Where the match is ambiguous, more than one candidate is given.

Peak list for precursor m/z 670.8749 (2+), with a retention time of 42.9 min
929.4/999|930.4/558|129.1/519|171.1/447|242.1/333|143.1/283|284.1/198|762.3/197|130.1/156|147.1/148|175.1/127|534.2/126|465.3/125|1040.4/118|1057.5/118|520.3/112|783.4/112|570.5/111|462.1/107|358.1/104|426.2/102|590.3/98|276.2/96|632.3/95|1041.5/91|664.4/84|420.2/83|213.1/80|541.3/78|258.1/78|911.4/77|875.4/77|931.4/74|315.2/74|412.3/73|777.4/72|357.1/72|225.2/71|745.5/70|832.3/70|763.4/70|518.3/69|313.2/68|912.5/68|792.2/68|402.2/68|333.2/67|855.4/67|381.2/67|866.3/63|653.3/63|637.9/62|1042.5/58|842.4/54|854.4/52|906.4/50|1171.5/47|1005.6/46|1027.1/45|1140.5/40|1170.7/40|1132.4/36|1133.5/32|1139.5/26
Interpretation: AVLQPSINEEIK, 98%
Modified residues: none; Chemical formula: C59H101N15O20; Calculated monoisotopic mass: 1339.7347 Da; Intensity explained: 56%; Backbone bonds with an ion: 7 of 11
Fragment ions:
929.4/999 y8|930.4/558 y8 isotope|129.1/519 y1-H2O|171.1/447 b2|242.1/333 y2-H2O|143.1/283 a2|284.1/198 b3|762.3/197 ?|130.1/156 ?|147.1/148 y1|175.1/127 ?|534.2/126 ?|465.3/125 y8++|1040.4/118 y9-NH3|1057.5/118 y9|520.3/112 y9-H2O++|783.4/112 ?|570.5/111 ?|462.1/107 ?|358.1/104 ?|426.2/102 ?|590.3/98 ?|276.2/96 ?|632.3/95 y5|1041.5/91 y9-NH3 isotope|664.4/84 ?|420.2/83 ?|213.1/80 ?|541.3/78 ?|258.1/78 ?|911.4/77 y8-H2O|875.4/77 ?|931.4/74 ?|315.2/74 ?|412.3/73 b4|777.4/72 ?|357.1/72 ?|225.2/71 ?|745.5/70 ?|832.3/70 y7|763.4/70 ?|518.3/69 y4|313.2/68 ?|912.5/68 ?|792.2/68 ?|402.2/68 ?|333.2/67 ?|855.4/67 ?|381.2/67 ?|866.3/63 ?|653.3/63 ?|637.9/62 ?|1042.5/58 ?|842.4/54 ?|854.4/52 ?|906.4/50 ?|1171.5/47 ?|1005.6/46 ?|1027.1/45 ?|1140.5/40 ?|1170.7/40 y10|1132.4/36 ?|1133.5/32 ?|1139.5/26 ?

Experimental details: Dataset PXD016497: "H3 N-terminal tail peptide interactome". The specimen is from Xenopus laevis. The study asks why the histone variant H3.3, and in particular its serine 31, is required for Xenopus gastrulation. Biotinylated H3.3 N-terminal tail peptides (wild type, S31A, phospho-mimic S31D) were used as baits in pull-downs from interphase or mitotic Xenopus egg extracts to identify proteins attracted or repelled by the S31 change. Proteolysis: trypsin. Instrument: Orbitrap Fusion, HCD. Fragments were measured at unit resolution, so match them within 0.5 m/z.